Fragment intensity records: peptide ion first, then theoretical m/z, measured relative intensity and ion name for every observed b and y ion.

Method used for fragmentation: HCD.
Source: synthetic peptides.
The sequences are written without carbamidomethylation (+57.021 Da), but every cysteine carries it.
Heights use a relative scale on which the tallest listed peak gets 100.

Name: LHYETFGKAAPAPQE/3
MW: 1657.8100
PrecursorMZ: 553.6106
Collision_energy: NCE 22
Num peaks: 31
148.0604 15 y1
251.1503 7 b2
276.1190 3 y2
373.1718 26 y3
396.1898 1 b6²⁺
406.2191 1 y8²⁺
414.2136 2 b3
424.7005 1 b7²⁺
434.7298 1 y9²⁺
444.2089 1 y4
488.7480 1 b8²⁺
524.2665 2 b9²⁺
541.2617 2 y5
543.2562 1 b4
558.7878 1 y11²⁺
559.7851 9 b10²⁺
608.3115 8 b11²⁺
612.2988 1 y6
643.8300 100 b12²⁺
683.3359 1 y7
692.3564 6 b13²⁺
704.8408 1 y13²⁺
756.3857 13 b14²⁺
773.3702 1 y14²⁺
791.3723 1 b6
848.3937 1 b7
868.4523 1 y9
976.4887 1 b8
1047.5258 1 b9
1118.5629 1 b10
1286.6528 1 b12

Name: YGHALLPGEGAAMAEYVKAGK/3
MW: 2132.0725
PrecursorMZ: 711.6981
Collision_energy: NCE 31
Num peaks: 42
147.1128 12 y1
204.1343 16 y2
221.0921 3 b2
275.1714 24 y3
333.2027 4 y6²⁺
358.1510 27 b3
376.7081 3 b7²⁺
403.2664 30 y4
429.1881 16 b4
433.2425 11 y8²⁺
469.7402 15 b9²⁺
498.2509 62 b10²⁺
498.7628 45 y9²⁺
502.3347 19 y5
533.7695 48 b11²⁺
534.2813 42 y10²⁺
542.2722 38 b5
569.2880 35 b12²⁺
569.7999 25 y11²⁺
598.3106 11 y12²⁺
634.8082 7 b13²⁺
655.3562 100 b6
665.3981 35 y6
670.3268 6 b14²⁺
691.3427 6 y14²⁺
739.8690 59 y15²⁺
752.4090 4 b7
794.4407 47 y7
796.4111 21 y16²⁺
809.4304 6 b8
865.4778 75 y8
938.4730 11 b9
995.4945 22 b10
996.5182 61 y9
1066.5316 16 b11
1067.5554 35 y10
1137.5687 29 b12
1138.5925 20 y11
1195.6140 10 y12
1268.6093 4 b13
1381.6780 4 y14
1478.7308 4 y15

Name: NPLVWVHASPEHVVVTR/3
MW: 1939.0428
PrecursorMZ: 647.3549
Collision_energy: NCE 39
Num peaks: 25
175.1190 68 y1
212.1030 49 b2
276.1666 15 y2
325.1870 86 b3
355.7190 31 y6²⁺
375.2350 26 y3
420.2403 4 y7²⁺
468.7667 28 y8²⁺
474.3035 86 y4
512.2827 18 y9²⁺
547.8013 9 y10²⁺
573.3719 73 y5
610.3348 5 b5
616.3307 66 y11²⁺
665.8649 12 y12²⁺
709.4032 5 b6
710.4308 53 y6
758.9046 7 y13²⁺
808.4388 7 y14²⁺
839.4734 16 y7
936.5261 100 y8
1023.5582 91 y9
1094.5953 85 y10
1231.6542 34 y11
1330.7227 7 y12

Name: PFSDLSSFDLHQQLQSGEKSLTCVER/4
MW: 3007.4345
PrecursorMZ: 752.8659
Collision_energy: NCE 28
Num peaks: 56
175.1190 9 y1
245.1284 68 b2
304.1616 2 y2
332.1605 18 b3
332.6578 1 y5²⁺
403.2299 1 y3
432.7158 1 y7²⁺
447.1874 26 b4
496.7633 9 y8²⁺
560.2715 13 b5
561.2846 5 y9²⁺
563.2606 6 y4
589.7953 4 y10²⁺
623.7906 7 b11²⁺
633.3113 9 y11²⁺
633.9829 16 y16³⁺
647.3035 5 b6
664.3083 15 y5
671.6776 49 y17³⁺
687.8199 5 b12²⁺
697.3406 7 y12²⁺
710.0199 4 y18³⁺
734.3356 2 b7
744.6904 2 b20³⁺
751.8492 4 b13²⁺
759.0427 6 y19³⁺
777.3923 9 y6
782.3851 2 b21³⁺
788.0534 16 y20³⁺
808.3912 3 b14²⁺
817.0640 39 y21³⁺
817.9120 11 y14²⁺
854.7587 20 y22³⁺
864.4244 21 y7
872.4205 2 b15²⁺
881.4039 1 b8
881.9412 17 y15²⁺
893.1011 17 y23³⁺
915.9365 1 b16²⁺
922.1118 100 y24³⁺
944.4472 2 b17²⁺
950.4707 13 y16²⁺
971.1345 32 y25³⁺
992.5193 4 y8
996.4309 11 b9
1007.0128 4 y17²⁺
1008.9685 3 b18²⁺
1064.5262 7 y18²⁺
1109.5150 2 b10
1138.0604 4 y19²⁺
1178.5834 1 y10
1181.5764 5 y20²⁺
1225.0924 8 y21²⁺
1265.6155 3 y11
1281.6345 1 y22²⁺
1393.6740 1 y12

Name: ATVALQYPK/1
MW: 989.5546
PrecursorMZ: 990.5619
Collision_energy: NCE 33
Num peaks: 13
147.1128 12 y1
173.0921 4 b2
244.1656 74 y2
272.1605 34 b3
343.1976 100 b4
407.2289 71 y3
456.2816 54 b5
535.2875 24 y4
584.3402 26 b6
648.3715 23 y5
719.4086 18 y6
747.4036 25 b7
818.4771 3 y7

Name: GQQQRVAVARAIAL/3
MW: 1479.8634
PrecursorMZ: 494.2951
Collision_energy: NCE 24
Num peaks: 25
132.1019 19 y1
186.0873 22 b2
203.1390 15 y2
299.6564 8 b5²⁺
314.1459 2 b3
349.1906 6 b6²⁺
357.2371 2 y7²⁺
384.7092 11 b7²⁺
434.2434 3 b8²⁺
469.7620 1 b9²⁺
520.3404 8 y10²⁺
543.3613 3 y5
547.8125 3 b10²⁺
583.3311 9 b11²⁺
584.3697 24 y11²⁺
598.3056 4 b5
614.3984 17 y6
639.8731 44 b12²⁺
648.3989 100 y12²⁺
675.3917 56 b13²⁺
697.3740 2 b6
713.4669 27 y7
768.4111 4 b7
784.5040 14 y8
883.5724 2 y9

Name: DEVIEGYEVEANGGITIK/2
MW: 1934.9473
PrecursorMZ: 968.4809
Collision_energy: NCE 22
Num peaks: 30
147.1128 19 y1
245.0768 37 b2
260.1969 10 y2
344.1452 100 b3
361.2445 32 y3
457.2293 46 b4
474.3286 5 y4
531.3501 6 y5
586.2719 28 b5
588.3715 19 y6
643.2933 17 b6
702.4145 23 y7
740.3699 6 y14²⁺
773.4516 33 y8
796.9119 30 y15²⁺
806.3567 25 b7
846.4462 6 y16²⁺
902.4942 61 y9
935.3993 27 b8
1001.5626 54 y10
1034.4677 24 b9
1130.6052 69 y11
1163.5103 11 b10
1234.5474 9 b11
1293.6685 30 y12
1350.6899 88 y13
1405.6118 6 b13
1479.7325 67 y14
1575.7173 10 b15
1592.8167 16 y15

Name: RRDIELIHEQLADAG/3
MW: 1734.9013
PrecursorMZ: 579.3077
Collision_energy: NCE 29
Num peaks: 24
147.0764 31 y2
157.1084 1 b2²⁺
214.6219 17 b3²⁺
262.1034 11 y3
271.1639 1 b4²⁺
333.1405 3 y4
335.6852 6 b5²⁺
392.2272 8 b6²⁺
446.2245 4 y5
448.7693 19 b7²⁺
517.2987 48 b8²⁺
574.2831 2 y6
581.8200 71 b9²⁺
645.8493 98 b10²⁺
670.3631 2 b5
702.3913 38 b11²⁺
712.3568 4 y13²⁺
737.9099 45 b12²⁺
783.4471 2 b6
795.4233 100 b13²⁺
830.9419 4 b14²⁺
840.3846 2 y8
896.5312 3 b7
1162.6327 1 b9

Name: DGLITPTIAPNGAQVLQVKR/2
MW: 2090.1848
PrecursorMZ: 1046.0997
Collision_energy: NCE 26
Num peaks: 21
175.1190 11 y1
286.1397 32 b3
303.2139 3 y2
399.2238 16 b4
402.2823 3 y3
500.2715 34 b5
605.3568 3 y11²⁺
640.8753 4 y12²⁺
643.4250 5 y5
698.3719 3 b7
796.4676 100 y15²⁺
811.4560 12 b8
846.9914 57 y16²⁺
882.4931 19 b9
903.5334 15 y17²⁺
988.5862 23 y19²⁺
1209.7062 80 y11
1280.7433 70 y12
1393.8274 6 y13
1591.9279 54 y15
1692.9756 12 y16

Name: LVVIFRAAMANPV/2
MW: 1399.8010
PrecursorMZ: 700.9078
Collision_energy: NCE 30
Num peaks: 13
118.0863 2 y1
213.1598 18 b2
215.1390 100 y2
312.2282 5 b3
329.1819 6 y3
642.3683 2 b12²⁺
728.4818 3 b6
870.5560 5 b8
976.5033 6 y9
1001.5965 7 b9
1072.6335 15 b10
1186.6765 52 b11
1188.6558 8 y11

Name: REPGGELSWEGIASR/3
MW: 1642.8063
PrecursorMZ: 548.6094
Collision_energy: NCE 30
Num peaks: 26
175.1190 6 y1
223.6397 1 y4²⁺
262.1510 9 y2
286.1510 6 b2
313.6483 2 b6²⁺
333.1881 21 y3
370.1903 3 b7²⁺
409.7114 4 y7²⁺
413.7063 11 b8²⁺
440.2252 3 b4
446.2722 10 y4
497.2467 7 b5
503.2936 100 y5
506.7460 1 b9²⁺
571.2673 2 b10²⁺
599.7780 1 b11²⁺
626.2892 56 b6
632.3362 60 y6
739.3734 26 b7
818.4155 25 y7
826.4053 41 b8
905.4476 18 y8
1012.4847 14 b9
1018.5316 1 y9
1141.5272 1 b10
1198.5487 4 b11